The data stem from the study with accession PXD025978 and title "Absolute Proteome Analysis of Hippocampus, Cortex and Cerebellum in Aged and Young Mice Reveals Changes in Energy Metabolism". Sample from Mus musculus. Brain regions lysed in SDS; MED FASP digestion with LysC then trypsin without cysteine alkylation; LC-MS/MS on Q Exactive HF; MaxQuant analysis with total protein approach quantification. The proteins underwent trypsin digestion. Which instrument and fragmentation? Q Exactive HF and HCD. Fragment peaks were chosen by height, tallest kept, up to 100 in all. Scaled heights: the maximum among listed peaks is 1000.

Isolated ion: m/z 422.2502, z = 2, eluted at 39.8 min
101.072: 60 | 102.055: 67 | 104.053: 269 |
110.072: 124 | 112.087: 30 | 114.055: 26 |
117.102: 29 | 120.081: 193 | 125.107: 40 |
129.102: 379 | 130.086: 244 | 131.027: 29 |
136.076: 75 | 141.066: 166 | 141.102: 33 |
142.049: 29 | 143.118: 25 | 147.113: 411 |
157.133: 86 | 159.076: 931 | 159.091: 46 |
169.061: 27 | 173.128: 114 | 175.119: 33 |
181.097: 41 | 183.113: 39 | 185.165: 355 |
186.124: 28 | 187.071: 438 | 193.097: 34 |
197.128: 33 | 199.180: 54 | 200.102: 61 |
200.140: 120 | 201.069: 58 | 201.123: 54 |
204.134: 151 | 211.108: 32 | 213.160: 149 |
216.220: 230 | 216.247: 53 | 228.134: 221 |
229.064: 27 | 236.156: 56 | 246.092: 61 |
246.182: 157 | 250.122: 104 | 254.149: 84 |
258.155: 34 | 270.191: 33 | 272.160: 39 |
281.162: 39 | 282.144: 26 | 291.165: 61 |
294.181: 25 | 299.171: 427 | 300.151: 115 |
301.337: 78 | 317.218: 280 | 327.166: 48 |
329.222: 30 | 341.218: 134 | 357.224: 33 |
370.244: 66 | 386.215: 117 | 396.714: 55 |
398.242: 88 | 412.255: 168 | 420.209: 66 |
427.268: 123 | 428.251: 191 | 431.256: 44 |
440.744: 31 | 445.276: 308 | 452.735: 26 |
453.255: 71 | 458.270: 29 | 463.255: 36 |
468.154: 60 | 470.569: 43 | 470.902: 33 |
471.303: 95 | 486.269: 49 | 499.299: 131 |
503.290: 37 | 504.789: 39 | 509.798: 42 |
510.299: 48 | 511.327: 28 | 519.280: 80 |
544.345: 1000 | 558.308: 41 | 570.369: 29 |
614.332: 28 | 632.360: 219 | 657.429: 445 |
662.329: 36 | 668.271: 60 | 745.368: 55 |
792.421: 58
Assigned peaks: 147.113 = y1 +K, 246.182 = y2 +V, 317.218 = y3 +A, 445.276 = y4 +Q, 544.345 = y5 +V, 657.429 = y6 +I, 329.222 = y6++, 187.071 = b2 +DA, 129.102 = y1-H2O, 130.086 = y1-NH3, 427.268 = y4-H2O, 428.251 = y4-NH3, 169.061 = b2-H2O, 282.144 = b3-H2O, 159.076 = a2, 272.160 = a3, 185.165 = int. IV-CO, 200.102 = int. QA, 200.140 = int. VQ-CO, 213.160 = int. IV, 228.134 = int. VQ, 299.171 = int. VQA, 341.218 = int. IVQ, 398.242 = int. VQAV, 412.255 = int. AIVQ, 101.072 = immonium Q
Candidates:
* DAIVQAVK (prob. 99%)
PTMs: none; Chemical formula: C37H66N10O12; Monoisotopic mass: 842.4862 Da; Mass error: -0.4 ppm; Share of listed intensity explained: 59%; Source protein: Transketolase (Tkt, P40142); Residues: 610-617